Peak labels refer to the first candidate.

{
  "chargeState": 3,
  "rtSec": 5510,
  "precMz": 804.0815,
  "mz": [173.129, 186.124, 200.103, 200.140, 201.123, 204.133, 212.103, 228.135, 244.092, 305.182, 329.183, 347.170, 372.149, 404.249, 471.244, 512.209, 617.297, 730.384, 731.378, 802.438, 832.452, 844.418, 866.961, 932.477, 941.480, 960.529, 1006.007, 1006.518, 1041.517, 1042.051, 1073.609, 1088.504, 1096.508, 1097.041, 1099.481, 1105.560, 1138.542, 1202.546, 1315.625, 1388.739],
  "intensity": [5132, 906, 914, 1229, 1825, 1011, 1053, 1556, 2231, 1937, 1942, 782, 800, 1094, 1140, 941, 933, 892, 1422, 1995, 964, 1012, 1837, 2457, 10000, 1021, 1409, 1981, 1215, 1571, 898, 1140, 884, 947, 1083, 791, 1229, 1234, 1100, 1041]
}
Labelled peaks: 204.133 is y2 | 305.182 is y3 | 404.249 is y4 | 832.452 is y7 | 802.438 is y15^2 | 866.961 is y16^2 | 932.477 is y17^2 | 1006.007 is y18^2 | 1041.517 is y19^2 | 1105.560 is y20^2 | 201.123 is b2 | 329.183 is b3 | 186.124 is y2-H2O | 1097.041 is y20-NH3^2 | 173.129 is a2 | 347.170 is internal QAF
Rank 1: TVQAFMEGSASEVLKEWIVTGK (0.90)
Chemical formula: C108H172N26O34S; Bonds covered: 10 of 21; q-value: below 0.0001; Taxon: Mus musculus; Measured neutral mass: 2409.223 Da; Order taken from the database: T1-V2, G8-K15, E16-I18, G21-K22

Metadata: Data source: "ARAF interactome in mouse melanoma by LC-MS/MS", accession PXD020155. Species of origin: Mus musculus. Digestion enzyme: trypsin. Fragmentation by HCD; spectra measured on Q Exactive HF-X.